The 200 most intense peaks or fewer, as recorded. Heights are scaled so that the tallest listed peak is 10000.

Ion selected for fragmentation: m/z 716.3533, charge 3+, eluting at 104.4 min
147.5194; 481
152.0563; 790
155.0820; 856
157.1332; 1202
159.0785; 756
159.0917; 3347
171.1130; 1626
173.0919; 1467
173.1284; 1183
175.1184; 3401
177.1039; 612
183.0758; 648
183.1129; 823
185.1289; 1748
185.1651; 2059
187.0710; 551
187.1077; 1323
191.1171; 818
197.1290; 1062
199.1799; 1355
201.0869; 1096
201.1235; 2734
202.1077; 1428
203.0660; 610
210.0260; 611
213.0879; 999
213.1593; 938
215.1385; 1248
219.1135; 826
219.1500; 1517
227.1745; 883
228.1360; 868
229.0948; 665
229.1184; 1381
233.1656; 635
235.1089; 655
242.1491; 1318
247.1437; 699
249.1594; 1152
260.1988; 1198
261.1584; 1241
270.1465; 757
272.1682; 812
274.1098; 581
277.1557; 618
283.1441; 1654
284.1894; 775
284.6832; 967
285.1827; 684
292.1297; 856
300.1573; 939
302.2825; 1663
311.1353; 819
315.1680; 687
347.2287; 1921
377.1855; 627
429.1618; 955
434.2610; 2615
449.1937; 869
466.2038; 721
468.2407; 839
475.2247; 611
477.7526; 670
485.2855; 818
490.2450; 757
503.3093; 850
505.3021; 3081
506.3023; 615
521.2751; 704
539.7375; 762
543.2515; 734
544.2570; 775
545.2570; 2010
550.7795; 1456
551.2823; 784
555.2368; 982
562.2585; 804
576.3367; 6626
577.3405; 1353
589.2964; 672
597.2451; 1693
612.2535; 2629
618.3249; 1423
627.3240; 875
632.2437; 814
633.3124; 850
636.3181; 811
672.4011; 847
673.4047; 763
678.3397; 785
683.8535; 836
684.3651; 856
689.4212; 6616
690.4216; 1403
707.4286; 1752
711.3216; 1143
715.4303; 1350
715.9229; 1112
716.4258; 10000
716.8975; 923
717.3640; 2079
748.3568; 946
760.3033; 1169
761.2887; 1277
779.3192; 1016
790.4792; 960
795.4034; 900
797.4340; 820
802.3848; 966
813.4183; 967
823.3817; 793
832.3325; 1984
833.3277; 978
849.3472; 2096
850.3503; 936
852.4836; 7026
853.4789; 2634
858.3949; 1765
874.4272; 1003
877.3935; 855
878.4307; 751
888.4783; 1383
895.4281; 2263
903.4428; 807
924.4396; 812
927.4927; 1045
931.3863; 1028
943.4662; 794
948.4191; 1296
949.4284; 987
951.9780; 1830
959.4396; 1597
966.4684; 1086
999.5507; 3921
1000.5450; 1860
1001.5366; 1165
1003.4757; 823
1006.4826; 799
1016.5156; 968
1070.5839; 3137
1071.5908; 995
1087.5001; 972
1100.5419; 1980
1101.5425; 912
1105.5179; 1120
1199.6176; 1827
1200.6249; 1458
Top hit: EAWNGGYAVEAFYLAASSLK
Certainty: 99%
PTMs: none
Molecular formula: C100H143N23O30
Calculated mass: 2146.0371 Da
Precursor mass error: +0.4 ppm
Observed mass: 2146.038 Da
Ion assignments:
y8: 852.4836
y6: 576.3367
y7: 689.4212
y9: 999.5507
immonium W: 159.0917
y10: 1070.5839
y5: 505.3021
y4: 434.2610
b8: 849.3472
b8-NH3: 832.3325
y3: 347.2287
y11: 1199.6176
b6-H2O: 597.2451
a2: 173.0919
y11 M+1: 1200.6249
y7 M+1: 690.4216
y6 M+1: 577.3405
b9: 948.4191
b7-NH3: 761.2887
y2: 260.1988
b7-H2O: 760.3033
b2: 201.0869
b9-NH3: 931.3863
y10 M+1: 1071.5908
b9 M+1: 949.4284
AVE internal: 300.1573
b8 M+1: 850.3503
y15²⁺: 795.4034
GYA internal: 292.1297
y7-NH3: 672.4011
NGG internal: 229.0948
b2-H2O: 183.0758
y5 M+1: 506.3023

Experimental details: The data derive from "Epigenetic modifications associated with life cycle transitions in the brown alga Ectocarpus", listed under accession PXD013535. The sample was obtained from Ectocarpus siliculosus. Sample details: strain: Ec32; material: histones from isolated nuclei; extract: acid-extracted histones, SDS-PAGE gel band, protease digest. Digestion was done with trypsin. The measurements used Q Exactive HF-X as the mass spectrometer and HCD for fragmentation.